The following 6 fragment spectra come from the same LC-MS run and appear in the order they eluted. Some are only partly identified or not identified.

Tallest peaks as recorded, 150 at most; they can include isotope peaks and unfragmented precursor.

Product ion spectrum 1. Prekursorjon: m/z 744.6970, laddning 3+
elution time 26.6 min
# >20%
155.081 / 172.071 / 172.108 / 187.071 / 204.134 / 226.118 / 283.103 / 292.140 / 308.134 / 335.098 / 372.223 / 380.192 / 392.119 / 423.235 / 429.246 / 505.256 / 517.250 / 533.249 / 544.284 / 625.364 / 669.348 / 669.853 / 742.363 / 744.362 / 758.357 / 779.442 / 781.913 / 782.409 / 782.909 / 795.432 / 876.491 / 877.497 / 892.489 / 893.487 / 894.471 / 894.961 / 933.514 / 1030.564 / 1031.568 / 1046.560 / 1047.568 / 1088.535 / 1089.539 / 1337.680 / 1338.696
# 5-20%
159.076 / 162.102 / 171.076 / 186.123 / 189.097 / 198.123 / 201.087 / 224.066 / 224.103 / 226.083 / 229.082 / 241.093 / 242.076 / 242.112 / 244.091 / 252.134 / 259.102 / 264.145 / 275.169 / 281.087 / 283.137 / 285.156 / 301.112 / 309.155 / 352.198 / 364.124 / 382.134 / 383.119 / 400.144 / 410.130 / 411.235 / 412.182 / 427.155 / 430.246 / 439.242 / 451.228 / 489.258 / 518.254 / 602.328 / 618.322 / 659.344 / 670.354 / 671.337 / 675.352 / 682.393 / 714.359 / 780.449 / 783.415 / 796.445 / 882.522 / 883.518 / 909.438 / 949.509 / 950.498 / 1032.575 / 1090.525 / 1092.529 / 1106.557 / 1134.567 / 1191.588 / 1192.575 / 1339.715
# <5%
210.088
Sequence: GENGSPGAPGAPGHP[+15.9949]GPPGPVGPAGK (confidence 30%) / GENGSPGAPGAP[+15.9949]GHPGPPGPVGPAGK (confidence 30%) / GENGSPGAPGAPGHPGPP[+15.9949]GPVGPAGK (confidence 10%) / something unlisted (confidence 30%)
These differ only in where the modification sits.
Peaks accounted for under the best match: 159.076 [a2] | 186.123 [y2-H2O] | 187.071 [b2] | 204.134 [y2] | 224.103 [internal-GSP-H2O] | 226.118 [internal-PGA] | 241.093 [internal-NGS-H2O] | 242.112 [internal-GSP] | 252.134 [internal-GPP] | 259.102 [internal-NGS] | 275.169 [y3] | 283.103 [b3-H2O] | 283.137 [internal-GAPG] | 292.140 [internal-PGH] | 301.112 [b3] | 308.134 [internal-GHP[+15.9949]] | 309.155 [internal-GPPG] | 372.223 [y4] | 380.192 [internal-PGAPG] | 427.155 [b5-H2O] | 429.246 [y5] | 430.246 [y5 13C] | 451.228 [internal-PGAPGA] | 517.250 [internal-PGAPGH] | 518.254 [internal-PGAPGH 13C] | 625.364 [y7] | 669.348 [y15²⁺] | 669.853 [y15²⁺ 13C] | 670.354 [y15²⁺ 13C2] | 682.393 [y8] | 779.442 [y9] | 780.449 [y9 13C] | 781.913 [y18²⁺] | 782.409 [y18²⁺ 13C] | 782.909 [y18²⁺ 13C2] | 783.415 [y18²⁺ 13C3] | 876.491 [y10] | 877.497 [y10 13C] | 894.471 [y21²⁺] | 933.514 [y11] | 1046.560 [y12] | 1047.568 [y12 13C] | 1337.680 [y15]

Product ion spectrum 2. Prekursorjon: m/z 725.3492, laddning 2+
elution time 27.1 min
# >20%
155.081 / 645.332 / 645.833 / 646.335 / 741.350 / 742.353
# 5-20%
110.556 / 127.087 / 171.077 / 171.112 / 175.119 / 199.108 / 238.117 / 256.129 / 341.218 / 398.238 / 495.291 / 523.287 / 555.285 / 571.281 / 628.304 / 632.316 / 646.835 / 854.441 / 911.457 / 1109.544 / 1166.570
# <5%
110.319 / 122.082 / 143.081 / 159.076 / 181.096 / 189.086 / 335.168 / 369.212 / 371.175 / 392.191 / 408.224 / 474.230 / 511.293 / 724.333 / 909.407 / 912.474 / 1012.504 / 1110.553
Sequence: GEPGPTGLP[+15.9949]GPP[+15.9949]GER (confidence 75%) / something unlisted (confidence 25%)
Peaks accounted for: 127.087 [internal-PG-CO] | 143.081 [internal-P[+15.9949]G-CO] | 155.081 [internal-PG] | 159.076 [a2] | 171.077 [internal-P[+15.9949]G] | 171.112 [internal-GL] | 175.119 [y1] | 181.096 [internal-PT-H2O] | 199.108 [internal-PT] | 256.129 [a3] | 369.212 [internal-PTGL] | 371.175 [y7²⁺] | 474.230 [y4] | 523.287 [internal-PGPTGL] | 555.285 [y11²⁺] | 571.281 [y5] | 628.304 [y6] | 632.316 [y13²⁺] | 741.350 [y7] | 742.353 [y7 13C] | 854.441 [y8] | 911.457 [y9] | 1012.504 [y10] | 1109.544 [y11] | 1110.553 [y11 13C] | 1166.570 [y12]

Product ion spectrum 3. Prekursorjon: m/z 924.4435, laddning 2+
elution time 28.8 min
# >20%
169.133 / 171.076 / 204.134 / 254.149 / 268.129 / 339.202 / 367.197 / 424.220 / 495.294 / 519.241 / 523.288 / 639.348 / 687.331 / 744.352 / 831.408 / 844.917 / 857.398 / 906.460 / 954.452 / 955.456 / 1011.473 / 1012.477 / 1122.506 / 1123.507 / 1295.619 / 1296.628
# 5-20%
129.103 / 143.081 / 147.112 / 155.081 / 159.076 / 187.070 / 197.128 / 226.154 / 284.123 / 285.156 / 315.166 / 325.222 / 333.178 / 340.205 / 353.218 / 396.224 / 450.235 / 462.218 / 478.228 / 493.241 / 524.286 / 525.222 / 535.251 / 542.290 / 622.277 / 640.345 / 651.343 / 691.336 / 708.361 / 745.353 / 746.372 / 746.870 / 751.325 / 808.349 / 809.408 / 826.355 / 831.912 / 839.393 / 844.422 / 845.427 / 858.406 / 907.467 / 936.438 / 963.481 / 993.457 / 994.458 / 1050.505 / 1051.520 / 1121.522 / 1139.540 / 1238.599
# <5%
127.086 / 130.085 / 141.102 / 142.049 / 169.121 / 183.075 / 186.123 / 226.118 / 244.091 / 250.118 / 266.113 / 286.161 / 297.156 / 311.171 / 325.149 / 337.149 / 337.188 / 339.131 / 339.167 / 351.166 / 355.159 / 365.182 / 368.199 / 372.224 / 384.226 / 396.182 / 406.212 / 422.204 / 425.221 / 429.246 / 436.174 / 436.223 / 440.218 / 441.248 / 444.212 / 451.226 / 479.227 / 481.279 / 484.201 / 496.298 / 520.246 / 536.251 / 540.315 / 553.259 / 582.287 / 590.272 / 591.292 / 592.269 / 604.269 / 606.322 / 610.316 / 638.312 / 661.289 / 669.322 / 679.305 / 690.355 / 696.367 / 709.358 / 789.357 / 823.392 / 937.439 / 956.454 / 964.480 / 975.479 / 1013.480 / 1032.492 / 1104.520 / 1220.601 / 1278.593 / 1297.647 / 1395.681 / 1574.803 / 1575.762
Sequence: GEP[+15.9949]GPVGVQGPP[+15.9949]GPAGEEGK (confidence 60%) / GEPGP[+15.9949]VGVQGPP[+15.9949]GPAGEEGK (confidence 15%) / something unlisted (confidence 25%)
These differ only in where the modification sits.
Peaks accounted for under the best match: 127.086 [internal-GP-CO] | 129.103 [y1-H2O] | 130.085 [y1-NH3] | 143.081 [internal-P[+15.9949]G-CO] | 147.112 [y1] | 155.081 [internal-GP] | 159.076 [a2] | 169.133 [internal-PV-CO] | 171.076 [internal-P[+15.9949]G] | 186.123 [y2-H2O] | 187.070 [b2] | 197.128 [internal-PV] | 204.134 [y2] | 226.118 [internal-GPA] | 254.149 [internal-GPV] | 268.129 [internal-P[+15.9949]GP] | 285.156 [internal-GVQ] | 286.161 [internal-GVQ 13C] | 311.171 [internal-GPVG] | 315.166 [y3-H2O] | 325.149 [internal-GPP[+15.9949]G] | 333.178 [y3] | 339.131 [b4-H2O] | 339.167 [internal-P[+15.9949]GPA] | 353.218 [internal-PVGV] | 355.159 [internal-PAGE] | 365.182 [internal-PP[+15.9949]GP] | 367.197 [internal-P[+15.9949]GPV] | 368.199 [internal-P[+15.9949]GPV 13C] | 384.226 [internal-VGVQ] | 424.220 [internal-P[+15.9949]GPVG] | 425.221 [internal-P[+15.9949]GPVG 13C] | 444.212 [y4-H2O] | 462.218 [y4] | 481.279 [internal-PVGVQ] | 484.201 [internal-PAGEE] | 493.241 [internal-PP[+15.9949]GPAG] | 519.241 [y5] | 520.246 [y5 13C] | 523.288 [internal-P[+15.9949]GPVGV] | 535.251 [b6-H2O] | 536.251 [b6-H2O 13C] | 553.259 [b6] | 590.272 [y6] | 592.269 [b7-H2O] | 669.322 [y7-H2O] | 687.331 [y7] | 691.336 [b8-H2O] | 744.352 [y8] | 745.353 [y8 13C] | 746.372 [y16²⁺] | 746.870 [y16²⁺ 13C] | 831.408 [y18²⁺] | 831.912 [y18²⁺ 13C] | 839.393 [y9-H2O] | 857.398 [y9] | 858.406 [y9 13C] | 936.438 [y10-H2O] | 937.439 [y10-H2O 13C] | 954.452 [y10] | 955.456 [y10 13C] | 956.454 [y10 13C2] | 993.457 [y11-H2O] | 994.458 [y11-H2O 13C] | 1011.473 [y11] | 1012.477 [y11 13C] | 1013.480 [y11 13C2] | 1104.520 [b12] | 1121.522 [y12-H2O] | 1122.506 [y12-NH3] | 1123.507 [y12-NH3 13C] | 1139.540 [y12] | 1220.601 [y13-H2O] | 1238.599 [y13] | 1278.593 [y14-NH3] | 1295.619 [y14] | 1296.628 [y14 13C]

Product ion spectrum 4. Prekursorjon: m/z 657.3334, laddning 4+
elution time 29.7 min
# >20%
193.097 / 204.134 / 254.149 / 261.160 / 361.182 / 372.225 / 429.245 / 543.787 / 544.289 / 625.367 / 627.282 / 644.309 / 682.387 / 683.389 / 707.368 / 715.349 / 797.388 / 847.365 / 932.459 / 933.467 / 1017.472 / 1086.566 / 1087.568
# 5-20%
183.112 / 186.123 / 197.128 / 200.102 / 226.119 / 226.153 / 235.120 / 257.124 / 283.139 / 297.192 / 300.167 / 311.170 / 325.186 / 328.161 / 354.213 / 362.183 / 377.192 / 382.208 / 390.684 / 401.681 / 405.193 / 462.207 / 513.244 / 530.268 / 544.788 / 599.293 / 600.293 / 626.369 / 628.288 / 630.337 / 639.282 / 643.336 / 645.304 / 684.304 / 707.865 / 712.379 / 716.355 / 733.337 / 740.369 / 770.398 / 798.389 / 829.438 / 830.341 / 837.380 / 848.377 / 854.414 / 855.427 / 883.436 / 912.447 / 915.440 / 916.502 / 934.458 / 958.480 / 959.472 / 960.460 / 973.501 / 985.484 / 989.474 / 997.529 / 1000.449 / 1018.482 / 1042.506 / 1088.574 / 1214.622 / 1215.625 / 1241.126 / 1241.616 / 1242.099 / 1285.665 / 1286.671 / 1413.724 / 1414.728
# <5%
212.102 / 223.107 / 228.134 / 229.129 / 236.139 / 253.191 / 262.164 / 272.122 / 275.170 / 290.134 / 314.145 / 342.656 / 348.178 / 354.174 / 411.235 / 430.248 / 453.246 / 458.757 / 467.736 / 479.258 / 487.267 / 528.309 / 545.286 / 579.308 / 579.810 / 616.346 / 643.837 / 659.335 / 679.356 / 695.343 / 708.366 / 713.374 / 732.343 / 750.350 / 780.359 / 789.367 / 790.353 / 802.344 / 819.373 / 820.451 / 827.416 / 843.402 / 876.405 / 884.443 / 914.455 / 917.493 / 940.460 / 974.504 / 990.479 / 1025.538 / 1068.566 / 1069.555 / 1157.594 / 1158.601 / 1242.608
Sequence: GERGYP[+15.9949]GNIGPVGAAGAP[+15.9949]GPHGPVGPAGK (confidence 65%) / something unlisted (confidence 35%)
Peaks accounted for: 186.123 [y2-H2O] | 200.102 [internal-GAA] | 204.134 [y2] | 226.119 [internal-GPA] | 228.134 [internal-VGA] | 254.149 [internal-GPV] | 257.124 [internal-GAAG] | 275.170 [y3] | 283.139 [internal-GPAG] | 311.170 [internal-GPVG] | 325.186 [internal-PVGA] | 354.213 [y4-H2O] | 372.225 [y4] | 377.192 [internal-RGY] | 382.208 [internal-NIGP] | 429.245 [y5] | 430.248 [y5 13C] | 453.246 [internal-PVGAAG] | 458.757 [y10²⁺] | 462.207 [internal-P[+15.9949]GPHG] | 479.258 [internal-PVGPAG] | 487.267 [y11²⁺] | 528.309 [y6] | 543.787 [y12²⁺] | 544.289 [y12²⁺ 13C] | 544.788 [y12²⁺ 13C2] | 545.286 [internal-PHGPVG] | 579.308 [y13²⁺] | 579.810 [y13²⁺ 13C] | 625.367 [y7] | 626.369 [y7 13C] | 643.336 [y15²⁺] | 643.837 [y15²⁺ 13C] | 682.387 [y8] | 683.389 [y8 13C] | 707.368 [y17²⁺] | 707.865 [y17²⁺ 13C] | 708.366 [y17²⁺ 13C2] | 733.337 [b7] | 819.373 [a8] | 830.341 [b8-NH3] | 847.365 [b8] | 916.502 [y10] | 932.459 [a9] | 933.467 [a9 13C] | 960.460 [b9] | 989.474 [a10] | 990.479 [a10 13C] | 1000.449 [b10-NH3] | 1017.472 [b10] | 1018.482 [b10 13C] | 1069.555 [y12-NH3] | 1086.566 [y12] | 1087.568 [y12 13C] | 1088.574 [y12 13C2] | 1157.594 [y13] | 1158.601 [y13 13C] | 1214.622 [y14] | 1215.625 [y14 13C] | 1285.665 [y15] | 1286.671 [y15 13C] | 1413.724 [y17]

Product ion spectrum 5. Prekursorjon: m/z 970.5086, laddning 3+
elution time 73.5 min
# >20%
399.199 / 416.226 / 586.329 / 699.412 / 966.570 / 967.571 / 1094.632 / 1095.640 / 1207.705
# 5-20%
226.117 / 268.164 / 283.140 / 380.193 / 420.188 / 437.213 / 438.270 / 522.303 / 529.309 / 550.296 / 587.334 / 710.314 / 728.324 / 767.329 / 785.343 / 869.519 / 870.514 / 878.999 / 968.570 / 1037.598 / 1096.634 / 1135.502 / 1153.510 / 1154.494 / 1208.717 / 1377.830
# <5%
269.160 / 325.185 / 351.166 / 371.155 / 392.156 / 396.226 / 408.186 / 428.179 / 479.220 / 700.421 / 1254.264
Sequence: GPSGEAGTAGPP[+15.9949]GTPGPQGLLGAPGILGLPGSR (confidence 35%) / something unlisted (confidence 65%)
Peaks accounted for: 226.117 [internal-PQ] | 268.164 [internal-PGI] | 283.140 [internal-GPQ] | 325.185 [internal-GLPG] | 371.155 [internal-PSGE] | 380.193 [internal-PGPQ] | 396.226 [internal-PQGL] | 399.199 [y4-NH3] | 416.226 [y4] | 428.179 [b5] | 437.213 [internal-PGPQG] | 438.270 [internal-PGILG] | 529.309 [y5] | 550.296 [internal-PGPQGL] | 586.329 [y6] | 587.334 [y6 13C] | 699.412 [y7] | 700.421 [y7 13C] | 710.314 [b9-H2O] | 728.324 [b9] | 767.329 [b10-H2O] | 785.343 [b10] | 869.519 [y9] | 870.514 [y9 13C] | 878.999 [y19²⁺] | 966.570 [y10] | 967.571 [y10 13C] | 968.570 [y10 13C2] | 1037.598 [y11] | 1094.632 [y12] | 1095.640 [y12 13C] | 1135.502 [b14-H2O] | 1153.510 [b14] | 1207.705 [y13] | 1208.717 [y13 13C] | 1377.830 [y15]

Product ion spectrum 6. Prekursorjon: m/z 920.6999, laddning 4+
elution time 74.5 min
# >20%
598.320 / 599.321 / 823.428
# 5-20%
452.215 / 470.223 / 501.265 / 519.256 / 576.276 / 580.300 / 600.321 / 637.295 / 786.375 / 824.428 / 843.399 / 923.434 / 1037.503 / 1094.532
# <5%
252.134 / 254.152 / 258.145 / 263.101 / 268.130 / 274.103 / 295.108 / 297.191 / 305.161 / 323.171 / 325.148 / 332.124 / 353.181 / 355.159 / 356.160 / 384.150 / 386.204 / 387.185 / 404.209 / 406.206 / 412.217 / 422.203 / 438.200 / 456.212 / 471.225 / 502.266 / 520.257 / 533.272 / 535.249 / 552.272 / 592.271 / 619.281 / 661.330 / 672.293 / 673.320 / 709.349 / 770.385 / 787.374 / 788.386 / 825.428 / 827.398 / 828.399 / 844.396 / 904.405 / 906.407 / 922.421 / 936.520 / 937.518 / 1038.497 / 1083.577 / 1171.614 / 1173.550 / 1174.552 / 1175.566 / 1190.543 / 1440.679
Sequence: TGDAGPVGPP[+15.9949]GPPGPP[+15.9949]GPPGPPSAGFDFSFLPQPPQEK (confidence 25%) / TGDAGPVGPP[+15.9949]GPPGPPGPP[+15.9949]GPPSAGFDFSFLPQPPQEK (confidence 5%) / something unlisted (confidence 70%)
These differ only in where the modification sits.
Peaks accounted for under the best match: 252.134 [internal-GPP] | 254.152 [internal-GPV] | 258.145 [y2-H2O] | 263.101 [internal-FD] | 268.130 [internal-GPP[+15.9949]] | 274.103 [b3] | 323.171 [internal-PQP] | 325.148 [internal-GPP[+15.9949]G] | 353.181 [internal-PPSA] | 355.159 [internal-PQE] | 384.150 [b5-H2O] | 386.204 [y3-H2O] | 387.185 [y3-NH3] | 404.209 [y3] | 412.217 [y7²⁺] | 422.203 [internal-P[+15.9949]GPPG] | 452.215 [internal-PPQE] | 501.265 [y4] | 502.266 [y4 13C] | 519.256 [internal-PP[+15.9949]GPPG] | 520.257 [internal-PP[+15.9949]GPPG 13C] | 533.272 [internal-PPGPPS] | 580.300 [y5-H2O] | 598.320 [y5] | 599.321 [y5 13C] | 600.321 [y5 13C2] | 637.295 [b8-H2O] | 709.349 [y6-NH3] | 823.428 [y7] | 824.428 [y7 13C] | 825.428 [y7 13C2] | 904.405 [b11-H2O] | 922.421 [b11] | 936.520 [y8] | 937.518 [y8 13C] | 1083.577 [y9] | 1173.550 [b14] | 1440.679 [b17]

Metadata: Origin (species): Homo sapiens. The study examines how intrinsic aging and photoaging change the proteomic composition of the human dermal extracellular matrix. Skin from six donors in two groups (likely young and aged) was sampled at the hip, the inner arm (sun-protected) and the forearm (sun-exposed). Each sample was split into sequential cellular, soluble ECM and insoluble ECM fractions, which were analysed separately. Cryo-milled skin was extracted step-wise into a cellular fraction (NaCl/CHAPS), a soluble ECM fraction (chaotrope) and an insoluble ECM fraction (CNBr digest). Each fraction was digested by FASP with trypsin and analysed by nanoLC C18 120-min gradient on an LTQ Orbitrap Velos with top-20 CID. Proteins were subjected to digestion with trypsin. Data acquired on LTQ Orbitrap Velos.